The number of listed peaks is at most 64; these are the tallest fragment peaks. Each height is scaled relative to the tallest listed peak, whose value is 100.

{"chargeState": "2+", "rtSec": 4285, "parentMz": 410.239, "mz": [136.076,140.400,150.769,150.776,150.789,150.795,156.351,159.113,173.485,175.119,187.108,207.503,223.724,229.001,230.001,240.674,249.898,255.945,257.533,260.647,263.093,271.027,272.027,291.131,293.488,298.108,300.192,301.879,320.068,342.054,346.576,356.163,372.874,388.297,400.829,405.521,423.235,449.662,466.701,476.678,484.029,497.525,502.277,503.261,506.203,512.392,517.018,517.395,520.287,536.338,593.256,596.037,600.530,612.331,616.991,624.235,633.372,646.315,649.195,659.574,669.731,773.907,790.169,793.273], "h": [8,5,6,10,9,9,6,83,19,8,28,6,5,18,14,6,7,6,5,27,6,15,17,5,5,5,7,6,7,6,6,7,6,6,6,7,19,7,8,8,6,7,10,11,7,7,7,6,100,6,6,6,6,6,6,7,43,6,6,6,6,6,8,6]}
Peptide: SVLPTFR (confident)
Molecular formula: C38H62N10O10; Calculated mass: 818.4650 Da; Matched intensity: 46%; Cleavages seen: 4 of 6; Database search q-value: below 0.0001; Observed mass: 818.463 Da; Residues whose order the peaks leave open: S1-V2, T5-F6
Peak annotations: a2 (159.113), y1 (175.119), b2 (187.108), y4^2+ (260.647), b3 (300.192), y3 (423.235), y4-H2O (502.277), y4-NH3 (503.261), y4 (520.287), y5 (633.372)

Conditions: The origin of the sample is Chlamydomonas reinhardtii. The sample: material: soluble secretome of mating gametes; extract: SDS-PAGE gel slice, tryptic digest. Protein cleavage by trypsin. The mass spectrometer was Orbitrap Fusion.